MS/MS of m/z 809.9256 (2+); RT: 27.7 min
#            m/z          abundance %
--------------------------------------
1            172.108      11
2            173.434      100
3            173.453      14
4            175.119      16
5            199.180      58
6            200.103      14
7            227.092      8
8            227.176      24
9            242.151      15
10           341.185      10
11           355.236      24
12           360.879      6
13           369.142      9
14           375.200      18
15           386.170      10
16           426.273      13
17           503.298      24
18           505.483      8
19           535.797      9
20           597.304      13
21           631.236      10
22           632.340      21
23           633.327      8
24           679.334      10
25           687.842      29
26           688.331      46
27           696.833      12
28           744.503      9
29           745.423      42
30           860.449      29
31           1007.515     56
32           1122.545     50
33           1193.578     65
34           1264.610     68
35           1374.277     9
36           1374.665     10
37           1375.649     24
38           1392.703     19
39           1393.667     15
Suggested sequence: LIQAADFDIEKAER
Chance of being right: 0.99
Mods: none
Elemental formula: C71H115N19O24
Theoretical neutral mass: 1617.8362 Da
Intensity explained: 73%
Bond coverage: 11 of 13
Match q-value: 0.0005
From protein: ATP-dependent Clp protease ATP-binding subunit ClpX (clpX, Q180E8)
Location: 162-175
Protein's organism: Clostridioides difficile
Neutral mass: 1617.837 Da
Order not fixed by the main ion series: A12-E13
Fragment assignments: {"int. QA-CO": 172.108, "y1": 175.119, "a2": 199.180, "int. QA": 200.103, "b2": 227.176, "int. IQ": 242.151, "b3": 355.236, "y3": 375.200, "int. QAAD": 386.170, "b4": 426.273, "y4": 503.298, "y10^2": 597.304, "y5": 632.340, "y12-H2O^2": 687.842, "y12-NH3^2": 688.331, "y6": 745.423, "y7": 860.449, "y8": 1007.515, "y9": 1122.545, "y10": 1193.578, "y11": 1264.610, "y12-H2O": 1374.665, "y12-NH3": 1375.649}

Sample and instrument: Organism: Clostridioides difficile 630. Experimental condition: strain: 630; material: cell lysate; extract: RNA-bait pull-down eluate (streptavidin beads). The digest was prepared with trypsin. Fragment spectra were generated by HCD and measured on Orbitrap Fusion.